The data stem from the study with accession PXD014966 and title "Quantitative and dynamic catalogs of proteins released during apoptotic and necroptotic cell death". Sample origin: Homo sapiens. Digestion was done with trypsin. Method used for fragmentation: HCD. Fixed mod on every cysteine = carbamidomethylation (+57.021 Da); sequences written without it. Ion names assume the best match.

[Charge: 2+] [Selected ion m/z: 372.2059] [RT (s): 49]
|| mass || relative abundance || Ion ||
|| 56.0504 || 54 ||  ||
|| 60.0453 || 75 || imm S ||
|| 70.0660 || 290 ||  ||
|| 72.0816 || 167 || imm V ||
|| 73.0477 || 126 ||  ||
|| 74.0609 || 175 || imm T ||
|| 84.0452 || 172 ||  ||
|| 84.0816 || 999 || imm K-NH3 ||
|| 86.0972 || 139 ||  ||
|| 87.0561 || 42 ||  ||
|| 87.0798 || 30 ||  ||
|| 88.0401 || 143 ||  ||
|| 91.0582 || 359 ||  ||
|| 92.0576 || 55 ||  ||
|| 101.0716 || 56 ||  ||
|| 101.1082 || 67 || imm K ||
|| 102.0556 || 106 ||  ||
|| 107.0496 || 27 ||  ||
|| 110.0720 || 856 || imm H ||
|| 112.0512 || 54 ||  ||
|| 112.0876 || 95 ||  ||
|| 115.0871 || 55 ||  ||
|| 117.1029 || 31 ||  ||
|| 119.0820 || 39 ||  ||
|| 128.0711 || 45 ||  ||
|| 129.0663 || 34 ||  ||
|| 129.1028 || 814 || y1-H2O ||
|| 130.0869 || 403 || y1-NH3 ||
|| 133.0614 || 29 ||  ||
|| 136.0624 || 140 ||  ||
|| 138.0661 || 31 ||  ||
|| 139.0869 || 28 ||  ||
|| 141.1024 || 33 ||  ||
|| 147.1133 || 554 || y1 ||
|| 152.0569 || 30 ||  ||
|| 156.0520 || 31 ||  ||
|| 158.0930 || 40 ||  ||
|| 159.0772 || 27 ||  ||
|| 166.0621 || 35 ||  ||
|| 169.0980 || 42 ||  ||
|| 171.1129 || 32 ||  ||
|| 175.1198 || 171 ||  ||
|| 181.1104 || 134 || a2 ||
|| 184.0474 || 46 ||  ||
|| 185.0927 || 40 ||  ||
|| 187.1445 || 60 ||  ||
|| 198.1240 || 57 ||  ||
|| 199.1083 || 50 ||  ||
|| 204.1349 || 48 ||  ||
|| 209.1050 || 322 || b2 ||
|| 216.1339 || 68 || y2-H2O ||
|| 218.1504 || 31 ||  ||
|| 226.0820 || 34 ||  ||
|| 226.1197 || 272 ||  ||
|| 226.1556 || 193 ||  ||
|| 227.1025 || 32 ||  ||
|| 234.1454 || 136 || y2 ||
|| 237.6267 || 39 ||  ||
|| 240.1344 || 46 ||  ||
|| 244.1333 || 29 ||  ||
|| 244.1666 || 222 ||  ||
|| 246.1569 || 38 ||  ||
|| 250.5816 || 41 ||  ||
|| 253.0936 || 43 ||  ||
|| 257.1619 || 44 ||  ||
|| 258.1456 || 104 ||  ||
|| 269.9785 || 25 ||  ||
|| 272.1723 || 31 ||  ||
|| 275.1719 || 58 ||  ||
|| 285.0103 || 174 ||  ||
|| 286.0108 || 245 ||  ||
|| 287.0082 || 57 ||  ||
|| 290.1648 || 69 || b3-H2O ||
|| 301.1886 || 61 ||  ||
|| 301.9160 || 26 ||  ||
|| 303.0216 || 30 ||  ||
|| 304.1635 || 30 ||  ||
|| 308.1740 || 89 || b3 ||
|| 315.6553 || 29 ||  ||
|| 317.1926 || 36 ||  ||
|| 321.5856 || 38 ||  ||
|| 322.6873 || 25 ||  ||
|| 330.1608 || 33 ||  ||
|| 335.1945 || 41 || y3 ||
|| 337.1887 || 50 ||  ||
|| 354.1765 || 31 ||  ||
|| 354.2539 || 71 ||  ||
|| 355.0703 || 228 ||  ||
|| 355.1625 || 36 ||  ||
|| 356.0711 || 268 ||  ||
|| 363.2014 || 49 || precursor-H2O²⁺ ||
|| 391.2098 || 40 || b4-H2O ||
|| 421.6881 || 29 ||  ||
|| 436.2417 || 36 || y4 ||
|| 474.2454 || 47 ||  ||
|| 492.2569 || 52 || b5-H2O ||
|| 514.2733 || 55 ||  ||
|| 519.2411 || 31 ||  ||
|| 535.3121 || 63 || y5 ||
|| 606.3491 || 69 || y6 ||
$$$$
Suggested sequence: HAVTTSK
Confidence: 99%
Molecular formula: C31H54N10O11 | Calculated monoisotopic mass: 742.3974 Da | Error: -0.1 ppm | Matched intensity: 48% | Bond coverage: 6 of 6 | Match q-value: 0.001 | From protein: GTP-binding protein 10 (GTPBP10, A4D1E9) | Taxon: Homo sapiens | Neutral mass: 742.397 Da | Residues whose order the peaks leave open: none